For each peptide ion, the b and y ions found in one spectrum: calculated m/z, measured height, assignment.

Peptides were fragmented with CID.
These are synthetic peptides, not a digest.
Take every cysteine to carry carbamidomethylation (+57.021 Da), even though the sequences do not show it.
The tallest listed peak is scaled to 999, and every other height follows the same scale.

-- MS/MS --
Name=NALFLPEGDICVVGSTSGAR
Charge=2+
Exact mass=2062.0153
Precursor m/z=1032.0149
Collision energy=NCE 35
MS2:
ion at 299.17, 28 b3
ion at 303.18, 3 y3
ion at 390.21, 9 y4
ion at 446.24, 88 b4
ion at 491.26, 15 y5
ion at 497.24, 11 y10 2+
ion at 559.32, 121 b5
ion at 578.29, 20 y6
ion at 611.30, 1 y12 2+
ion at 635.31, 163 y7
ion at 639.81, 1 y13 2+
ion at 656.38, 5 b6
ion at 704.33, 1 y14 2+
ion at 734.38, 98 y8
ion at 752.86, 182 y15 2+
ion at 785.42, 13 b7
ion at 809.40, 141 y16 2+
ion at 833.45, 31 y9
ion at 842.44, 6 b8
ion at 882.93, 60 y17 2+
ion at 939.47, 68 y18 2+
ion at 957.47, 20 b9
ion at 974.99, 8 y19 2+
ion at 993.48, 122 y10
ion at 1070.55, 38 b10
ion at 1106.56, 46 y11
ion at 1221.59, 26 y12
ion at 1230.58, 13 b11
ion at 1278.61, 81 y13
ion at 1329.65, 39 b12
ion at 1407.65, 14 y14
ion at 1428.72, 79 b13
ion at 1485.74, 13 b14
ion at 1504.71, 999 y15
ion at 1572.77, 11 b15
ion at 1617.79, 130 y16
ion at 1673.82, 5 b16
ion at 1760.85, 5 b17
ion at 1764.86, 39 y17
ion at 1817.87, 2 b18
ion at 1877.94, 1 y18
ion at 1888.91, 12 b19

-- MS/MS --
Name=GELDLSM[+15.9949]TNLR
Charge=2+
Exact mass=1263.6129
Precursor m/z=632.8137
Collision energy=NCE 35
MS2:
ion at 187.07, 28 b2
ion at 288.20, 52 y2
ion at 300.16, 110 b3
ion at 369.18, 25 y6 2+
ion at 402.25, 166 y3
ion at 415.18, 193 b4
ion at 425.73, 46 y7 2+
ion at 483.24, 42 y8 2+
ion at 503.29, 283 y4
ion at 528.27, 498 b5
ion at 539.78, 741 y9 2+
ion at 604.30, 122 y10 2+
ion at 615.30, 523 b6
ion at 650.33, 313 y5
ion at 737.36, 999 y6
ion at 762.33, 135 b7
ion at 850.45, 359 y7
ion at 863.38, 79 b8
ion at 965.47, 390 y8
ion at 977.42, 58 b9
ion at 1078.56, 72 y9
ion at 1090.51, 126 b10

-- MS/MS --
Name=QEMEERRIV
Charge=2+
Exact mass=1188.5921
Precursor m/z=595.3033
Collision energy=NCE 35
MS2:
ion at 231.17, 19 y2
ion at 258.11, 54 b2
ion at 272.19, 102 y4 2+
ion at 336.71, 155 y5 2+
ion at 387.27, 116 y3
ion at 389.15, 60 b3
ion at 401.23, 28 y6 2+
ion at 402.17, 2 b6 2+
ion at 466.75, 999 y7 2+
ion at 480.22, 352 b7 2+
ion at 518.19, 60 b4
ion at 531.27, 96 y8 2+
ion at 536.76, 602 b8 2+
ion at 543.37, 682 y4
ion at 647.23, 132 b5
ion at 672.42, 142 y5
ion at 801.46, 5 y6
ion at 803.34, 64 b6
ion at 932.50, 10 y7
ion at 1061.54, 4 y8
ion at 1072.52, 6 b8

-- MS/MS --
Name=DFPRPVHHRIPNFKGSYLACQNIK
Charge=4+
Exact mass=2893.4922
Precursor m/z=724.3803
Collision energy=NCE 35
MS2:
ion at 260.20, 41 y2
ion at 263.10, 7 b2
ion at 329.50, 19 b8 3+
ion at 331.67, 34 y5 2+
ion at 360.16, 20 b3
ion at 367.19, 25 y6 2+
ion at 374.24, 54 y3
ion at 381.54, 13 b9 3+
ion at 419.23, 16 b10 3+
ion at 423.73, 25 y7 2+
ion at 425.22, 27 b7 2+
ion at 489.60, 15 b12 3+
ion at 493.75, 49 b8 2+
ion at 502.30, 77 y4
ion at 516.26, 90 b4
ion at 547.28, 20 y14 3+
ion at 571.80, 186 b9 2+
ion at 577.29, 39 y10 2+
ion at 581.32, 385 b14 3+
ion at 600.33, 120 b15 3+
ion at 613.31, 63 b5
ion at 628.34, 339 b10 2+
ion at 629.34, 326 b16 3+
ion at 637.01, 76 y16 3+
ion at 641.33, 76 y11 2+
ion at 662.33, 521 y5
ion at 676.87, 301 b11 2+
ion at 682.69, 81 y17 3+
ion at 683.69, 999 b17 3+
ion at 712.38, 611 b6
ion at 714.87, 37 y12 2+
ion at 728.38, 15 y18 3+
ion at 733.37, 818 y6
ion at 745.06, 300 b19 3+
ion at 761.40, 36 y19 3+
ion at 793.75, 464 y20 3+
ion at 798.41, 319 b20 3+
ion at 807.43, 520 b13 2+
ion at 820.42, 142 y14 2+
ion at 841.09, 420 b21 3+
ion at 846.45, 721 y7
ion at 849.44, 245 b7
ion at 871.47, 728 b14 2+
ion at 876.96, 70 y15 2+
ion at 878.14, 165 y22 3+
ion at 879.11, 666 b22 3+
ion at 899.98, 148 b15 2+
ion at 916.80, 563 b23 3+
ion at 943.50, 88 b16 2+
ion at 955.01, 33 y16 2+
ion at 986.50, 39 b8
ion at 1009.51, 226 y8
ion at 1023.54, 58 y17 2+
ion at 1025.03, 47 b17 2+
ion at 1081.57, 44 b18 2+
ion at 1096.55, 132 y9
ion at 1141.60, 4 y19 2+
ion at 1153.57, 367 y10
ion at 1255.68, 2 b10
ion at 1261.14, 8 b21 2+
ion at 1281.66, 12 y11
ion at 1316.71, 3 y22 2+
ion at 1741.94, 2 b14